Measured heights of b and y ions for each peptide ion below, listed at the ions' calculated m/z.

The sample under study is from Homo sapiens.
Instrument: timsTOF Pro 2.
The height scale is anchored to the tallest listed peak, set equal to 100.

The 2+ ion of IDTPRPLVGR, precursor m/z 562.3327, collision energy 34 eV
229.118	64	b2
427.219	41	b4
541.346	100	y5
583.320	41	b5
793.457	48	b7
794.500	6	y7
892.525	38	b8
895.547	32	y8
949.547	52	b9

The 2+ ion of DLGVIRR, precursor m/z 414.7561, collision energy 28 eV
286.140	93	b3
444.304	43	y3
498.292	69	b5
543.373	100	y4
600.394	61	y5
654.393	68	b6

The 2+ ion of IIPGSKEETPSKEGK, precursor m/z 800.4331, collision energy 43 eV
333.177	100	y3
461.272	61	y4
645.357	74	y6
725.419	72	b7
875.447	50	y8
955.509	32	b9
1373.691	14	y13

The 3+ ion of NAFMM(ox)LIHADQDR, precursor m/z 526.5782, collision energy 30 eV
290.146	45	y2
371.167	100	y6 2+
418.204	20	y3
484.251	50	y8 2+
557.769	96	y9 2+
604.269	29	y5
623.289	52	y10 2+
696.824	78	y11 2+
724.316	34	b6
732.342	57	y12 2+
741.327	69	y6
837.400	52	b7
854.411	53	y7
967.496	37	y8
1114.531	40	y9

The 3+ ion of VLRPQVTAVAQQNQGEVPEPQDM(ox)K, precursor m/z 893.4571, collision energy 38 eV
369.261	27	b3
397.748	53	b7 2+
409.175	34	y3
430.695	32	y7 2+
480.229	23	y8 2+
482.801	42	b9 2+
518.319	61	b10 2+
537.234	16	y4
582.348	39	b11 2+
594.372	36	b5
634.286	87	y5
637.290	40	y11 2+
646.378	26	b12 2+
693.441	22	b6
694.312	17	y12 2+
703.399	38	b13 2+
758.341	23	y13 2+
763.329	28	y6
767.428	65	b14 2+
794.488	24	b7
795.939	30	b15 2+
822.370	23	y14 2+
860.382	100	y7
860.460	94	b16 2+
865.525	23	b8
909.995	82	b17 2+
942.941	21	y17 2+
958.521	23	b18 2+
959.450	26	y8
964.594	29	b9
1023.042	39	b19 2+
1035.631	8	b10
1088.493	22	y9
1145.514	52	y10
1155.555	22	y21 2+
1163.690	11	b11
1273.573	16	y11
1291.748	14	b12
1387.616	8	y12
1405.791	23	b13
1515.674	19	y13

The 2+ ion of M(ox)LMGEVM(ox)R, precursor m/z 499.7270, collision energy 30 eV
261.127	66	b2
421.223	45	y3
607.287	52	y5
738.327	100	y6
851.411	6	y7

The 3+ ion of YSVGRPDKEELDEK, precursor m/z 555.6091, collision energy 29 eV
251.103	15	b2
276.155	20	y2
391.182	23	y3
407.193	27	b4
504.266	13	y4
516.759	17	b9 2+
581.280	17	b10 2+
633.309	21	y5
637.822	14	b11 2+
658.328	18	y11 2+
695.336	23	b12 2+
707.862	100	y12 2+
751.378	33	y13 2+
759.857	14	b13 2+
762.352	21	y6
775.373	8	b7
890.447	9	y7
903.468	13	b8
1102.526	12	y9

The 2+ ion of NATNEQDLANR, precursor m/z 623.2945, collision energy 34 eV
287.135	22	b3
360.199	57	y3
473.283	100	y4
530.221	67	b5
588.310	87	y5
716.369	81	y6
845.411	59	y7
959.454	43	y8
1060.502	57	y9
1131.539	46	y10

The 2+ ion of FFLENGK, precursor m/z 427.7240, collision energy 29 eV
318.177	15	y3
447.220	64	y4
560.304	100	y5
707.372	78	y6
708.335	15	b6